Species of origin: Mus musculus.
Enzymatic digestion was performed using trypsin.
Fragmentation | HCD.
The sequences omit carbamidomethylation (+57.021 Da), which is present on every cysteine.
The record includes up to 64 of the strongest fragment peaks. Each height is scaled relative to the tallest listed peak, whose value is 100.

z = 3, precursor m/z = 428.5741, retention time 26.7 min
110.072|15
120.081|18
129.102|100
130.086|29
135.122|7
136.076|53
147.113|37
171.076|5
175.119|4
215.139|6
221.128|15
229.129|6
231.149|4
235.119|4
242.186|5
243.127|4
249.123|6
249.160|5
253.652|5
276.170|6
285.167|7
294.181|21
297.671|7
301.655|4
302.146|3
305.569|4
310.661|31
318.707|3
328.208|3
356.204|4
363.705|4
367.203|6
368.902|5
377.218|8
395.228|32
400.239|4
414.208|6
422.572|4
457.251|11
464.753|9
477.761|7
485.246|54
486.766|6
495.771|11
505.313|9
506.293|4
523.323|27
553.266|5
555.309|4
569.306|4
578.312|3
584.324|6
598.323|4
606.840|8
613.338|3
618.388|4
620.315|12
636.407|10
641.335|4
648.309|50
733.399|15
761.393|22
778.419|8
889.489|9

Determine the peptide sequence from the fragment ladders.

Neutral mass 1282.700 Da (precursor m/z 428.5741, 3+).

Stepping through the y ions from the C-terminus, beginning from water plus a proton (19.018):
y1 147.113: +128.095 = K
y2 294.181: +147.068 = F
y3 395.228: +101.047 = T
y4 523.323: +128.095 = K
y5 636.407: +113.084 = L/I
Subtract the last y ion from the whole peptide (MH+): 647.30 = residues left unassigned

The b-ion series, read from the N-terminus, with a start of 1.007 (one proton):
b ion 285.167: +284.160 = tentatively Q + R, order unknown
b ion 356.204: +71.037 = A
b ion 485.246: +129.042 = E
b ion 648.309: +163.063 = Y
b ion 761.393: +113.084 = L/I
b ion 889.489: +128.096 = K
MH+ less water exceeds the last b ion by 376.21, corresponding to residues left unassigned

What the steps support is [284.160]AEYLKTFK; they leave the rest open. Mass does not tell L from I, so L stands for either.

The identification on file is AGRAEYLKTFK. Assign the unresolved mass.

AGR weighs 284.160, for the gap of 284.160.
The whole peptide comes to 1282.703 Da, against 1282.700 measured.

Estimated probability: 0.99
Annotated peaks:
| m/z | ion |
|---|---|
| 120.08 | Imm-F |
| 129.10 | y1-H2O |
| 130.09 | y1-NH3 |
| 136.08 | Imm-Y |
| 147.11 | y1 |
| 221.13 | internal-TF-CO |
| 242.19 | internal-LK |
| 243.13 | b5++ |
| 249.12 | internal-TF |
| 253.65 | y4-NH3++ |
| 276.17 | y2-H2O |
| 285.17 | b3 |
| 294.18 | y2 |
| 318.71 | y5++ |
| 328.21 | a4 |
| 356.20 | b4 |
| 377.22 | y3-H2O |
| 395.23 | y3 |
| 400.24 | y6++ |
| 414.21 | internal-GRAE |
| 422.57 | parent-H2O+++ |
| 457.25 | a5 |
| 485.25 | b5 |
| 486.77 | b9-H2O++ |
| 495.77 | b9++ |
| 505.31 | y4-H2O |
| 506.29 | y4-NH3 |
| 523.32 | y4 |
| 569.31 | b10++ |
| 598.32 | y10-NH3++ |
| 606.84 | y10++ |
| 620.32 | a6 |
| 636.41 | y5 |
| 648.31 | b6 |
| 733.40 | a7 |
| 761.39 | b7 |
| 889.49 | b8 |